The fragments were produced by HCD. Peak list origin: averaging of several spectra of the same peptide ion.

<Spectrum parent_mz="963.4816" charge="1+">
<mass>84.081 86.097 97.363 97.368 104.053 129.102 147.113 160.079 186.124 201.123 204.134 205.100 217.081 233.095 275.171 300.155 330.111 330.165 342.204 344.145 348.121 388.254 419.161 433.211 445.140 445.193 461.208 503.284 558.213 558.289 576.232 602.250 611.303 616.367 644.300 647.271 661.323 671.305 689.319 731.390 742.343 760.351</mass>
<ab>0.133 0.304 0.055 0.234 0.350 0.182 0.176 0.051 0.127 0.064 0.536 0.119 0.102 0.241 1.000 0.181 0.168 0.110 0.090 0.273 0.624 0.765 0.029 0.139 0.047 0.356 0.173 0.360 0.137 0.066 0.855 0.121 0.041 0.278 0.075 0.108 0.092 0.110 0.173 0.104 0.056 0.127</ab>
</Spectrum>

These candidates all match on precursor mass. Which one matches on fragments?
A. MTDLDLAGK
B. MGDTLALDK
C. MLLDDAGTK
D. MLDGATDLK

The answer is MTDLDLAGK, option A.

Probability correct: 0.99
Identified fragments: 84.081 is immonium K-NH3, 86.097 is immonium L/I, 104.053 is immonium M, 129.102 is y1-H2O, 147.113 is y1, 186.124 is y2-H2O, 204.134 is y2, 205.100 is a2, 217.081 is int TD, 233.095 is b2, 275.171 is y3, 300.155 is int DLA, 330.165 is int TDL, 342.204 is int LDL, 344.145 is int DLD, 348.121 is b3, 388.254 is y4, 433.211 is a4, 445.193 is int TDLD, 461.208 is b4, 503.284 is y5, 576.232 is b5, 616.367 is y6, 661.323 is a6, 671.305 is b6-H2O, 689.319 is b6, 731.390 is y7, 742.343 is b7-H2O, 760.351 is b7